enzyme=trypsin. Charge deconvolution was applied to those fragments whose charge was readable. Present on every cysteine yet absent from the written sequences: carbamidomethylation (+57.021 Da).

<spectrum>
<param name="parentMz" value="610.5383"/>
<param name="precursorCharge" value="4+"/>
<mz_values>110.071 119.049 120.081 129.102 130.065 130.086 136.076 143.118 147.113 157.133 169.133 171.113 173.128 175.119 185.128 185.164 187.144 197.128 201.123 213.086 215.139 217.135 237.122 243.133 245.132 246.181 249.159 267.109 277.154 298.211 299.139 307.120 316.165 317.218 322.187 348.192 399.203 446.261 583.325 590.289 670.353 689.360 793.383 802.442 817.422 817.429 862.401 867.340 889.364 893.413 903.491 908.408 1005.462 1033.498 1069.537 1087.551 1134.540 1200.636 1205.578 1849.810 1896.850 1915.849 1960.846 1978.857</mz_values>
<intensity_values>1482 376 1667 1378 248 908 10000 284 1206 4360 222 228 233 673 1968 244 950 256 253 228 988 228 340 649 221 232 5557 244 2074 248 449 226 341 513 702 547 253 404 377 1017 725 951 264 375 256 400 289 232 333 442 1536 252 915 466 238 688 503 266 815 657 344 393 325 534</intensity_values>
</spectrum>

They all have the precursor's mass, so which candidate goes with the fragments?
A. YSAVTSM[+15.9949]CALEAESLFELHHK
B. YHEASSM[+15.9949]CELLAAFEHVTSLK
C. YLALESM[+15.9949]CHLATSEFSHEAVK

C fits best. Compare the matched b and y ions: 1 for A, 1 for B and 14 for C.

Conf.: 99%
Annotated peaks: y(1) at 147.113, y(2) at 246.181, y(3) at 317.218, y(4) at 446.261, y(5) at 583.325, y(6) at 670.353, y(7) at 817.422, y(9) at 1033.498, y(10) at 1134.540, y(11) at 1205.578, y(16) at 1849.810, y(17) at 1978.857, b(2) at 277.154, b(3) at 348.192, y(1)-H2O at 129.102, y(1)-NH3 at 130.086, y(17)-H2O at 1960.846, a(2) at 249.159, int(AV-CO) at 143.118, int(LA-CO) at 157.133, int(AV) at 171.113, int(LA) at 185.128, int(LE-CO) at 215.139, int(LE) at 243.133, int(HE) at 267.109, int(LAL) at 298.211, int(HLA) at 322.187, immonium H at 110.071, immonium F at 120.081, immonium Y at 136.076